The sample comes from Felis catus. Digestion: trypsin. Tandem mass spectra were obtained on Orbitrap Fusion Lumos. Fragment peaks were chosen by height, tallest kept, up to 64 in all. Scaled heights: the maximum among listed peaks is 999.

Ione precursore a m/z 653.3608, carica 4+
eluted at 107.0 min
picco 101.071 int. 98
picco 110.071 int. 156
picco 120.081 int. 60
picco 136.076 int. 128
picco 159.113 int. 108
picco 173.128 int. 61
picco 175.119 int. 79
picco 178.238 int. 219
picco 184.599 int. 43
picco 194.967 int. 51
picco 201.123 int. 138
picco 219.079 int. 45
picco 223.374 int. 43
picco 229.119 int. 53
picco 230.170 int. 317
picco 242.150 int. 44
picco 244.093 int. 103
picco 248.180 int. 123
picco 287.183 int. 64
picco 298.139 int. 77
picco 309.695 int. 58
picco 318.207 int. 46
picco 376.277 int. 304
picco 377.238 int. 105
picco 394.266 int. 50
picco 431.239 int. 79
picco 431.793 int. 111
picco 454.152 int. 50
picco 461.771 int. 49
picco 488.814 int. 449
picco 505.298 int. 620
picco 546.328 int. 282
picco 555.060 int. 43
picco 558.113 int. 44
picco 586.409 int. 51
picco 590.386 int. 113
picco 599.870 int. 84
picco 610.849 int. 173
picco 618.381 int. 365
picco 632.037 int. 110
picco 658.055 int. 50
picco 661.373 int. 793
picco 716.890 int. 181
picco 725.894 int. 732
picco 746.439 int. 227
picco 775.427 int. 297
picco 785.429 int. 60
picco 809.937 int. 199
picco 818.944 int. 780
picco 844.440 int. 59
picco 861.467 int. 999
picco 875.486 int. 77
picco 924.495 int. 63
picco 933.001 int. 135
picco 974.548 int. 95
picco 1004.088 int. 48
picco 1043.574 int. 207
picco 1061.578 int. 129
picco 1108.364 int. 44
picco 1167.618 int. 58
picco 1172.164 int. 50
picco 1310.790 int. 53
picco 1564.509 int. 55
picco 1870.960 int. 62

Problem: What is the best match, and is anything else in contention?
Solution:
* [TMT6plex]-FQIQDISVETEDNK[TMT6plex]EK[TMT6plex] 0.99

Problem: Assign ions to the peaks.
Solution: y1 376.28, y3++ 431.79, y4++ 488.81, y5++ 546.33, y6++ 610.85, y7++ 661.37, y8++ 725.89, y9++ 775.43, y10++ 818.94, y11++ 875.49, y12++ 933.00, b1 377.24, b2 505.30, b3 618.38, b4 746.44, b5 861.47, b6 974.55, b7 1061.58, y8-H2O++ 716.89, y10-H2O++ 809.94, y12-NH3++ 924.50, b5-NH3 844.44, b7-H2O 1043.57, a3 590.39, internal-IS-CO 173.13, internal-IS 201.12, internal-DI 229.12, internal-QI 242.15, internal-QD 244.09, imm Q 101.07, imm F 120.08, tag ion 230.17

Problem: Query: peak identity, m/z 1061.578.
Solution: Assignment for m/z 1061.578: b7, i.e. the first 7 residues (FQIQDIS), charge 1+.

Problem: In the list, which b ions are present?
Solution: b1, b2, b3, b4, b5, b6 and b7.